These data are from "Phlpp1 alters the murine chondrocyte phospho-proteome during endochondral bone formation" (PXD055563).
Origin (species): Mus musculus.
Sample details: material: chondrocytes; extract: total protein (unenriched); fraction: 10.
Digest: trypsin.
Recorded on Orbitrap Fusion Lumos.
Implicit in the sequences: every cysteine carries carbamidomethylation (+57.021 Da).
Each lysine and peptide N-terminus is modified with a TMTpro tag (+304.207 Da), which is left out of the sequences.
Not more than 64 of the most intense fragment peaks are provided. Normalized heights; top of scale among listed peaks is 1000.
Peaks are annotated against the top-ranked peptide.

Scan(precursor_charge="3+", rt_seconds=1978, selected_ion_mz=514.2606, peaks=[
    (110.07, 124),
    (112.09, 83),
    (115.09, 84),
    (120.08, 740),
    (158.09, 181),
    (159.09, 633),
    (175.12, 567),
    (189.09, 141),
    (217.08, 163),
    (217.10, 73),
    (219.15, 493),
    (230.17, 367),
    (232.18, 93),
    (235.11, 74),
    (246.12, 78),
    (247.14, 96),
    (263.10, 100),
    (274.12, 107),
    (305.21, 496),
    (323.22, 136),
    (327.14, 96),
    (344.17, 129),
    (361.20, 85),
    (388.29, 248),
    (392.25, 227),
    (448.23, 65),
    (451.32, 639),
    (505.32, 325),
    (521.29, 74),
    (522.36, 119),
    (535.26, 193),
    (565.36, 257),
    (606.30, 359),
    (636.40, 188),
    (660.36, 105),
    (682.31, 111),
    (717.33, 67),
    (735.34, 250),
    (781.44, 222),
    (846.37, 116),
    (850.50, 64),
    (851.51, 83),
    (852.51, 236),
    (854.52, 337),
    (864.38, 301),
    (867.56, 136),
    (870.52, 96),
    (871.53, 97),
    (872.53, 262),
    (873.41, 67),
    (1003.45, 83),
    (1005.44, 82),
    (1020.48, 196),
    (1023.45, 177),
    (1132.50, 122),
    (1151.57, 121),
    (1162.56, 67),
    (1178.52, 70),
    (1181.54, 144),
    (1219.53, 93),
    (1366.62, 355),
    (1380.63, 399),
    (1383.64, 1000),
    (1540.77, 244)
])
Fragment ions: 175.12 = y1 +R | 361.20 = y2 +W | 448.23 = y3 +S | 535.26 = y4 +S | 606.30 = y5 +A | 735.34 = y6 +E | 864.38 = y7 +E | 1020.48 = y8 +R | 392.25 = b1 +S | 521.29 = b2 +E | 158.09 = y1-17 | 344.17 = y2-17 | 717.33 = y6-18 | 846.37 = y7-18 | 1003.45 = y8-17 | 1132.50 = y9-17 | 660.36 = b3-17 | 1162.56 = b8-18 | 1540.77 = parent | 112.09 = imm. R-17 | 159.09 = imm. W | 305.21 = cleaved tag
Peptide matches:
- SEREEASSWR	high
PTMs: only the fixed ones | Molecular formula: C58[13C]7H102N18[15N]2O23 | Monoisotopic mass: 1539.7602 Da | Share of listed intensity explained: 34% | Protein match: Eukaryotic translation initiation factor 3 subunit A (Eif3a, P23116) | Protein positions: 1266-1275 | Taxon: Mus musculus | Measured neutral mass: 1539.760 Da | Stretches of unproven order: none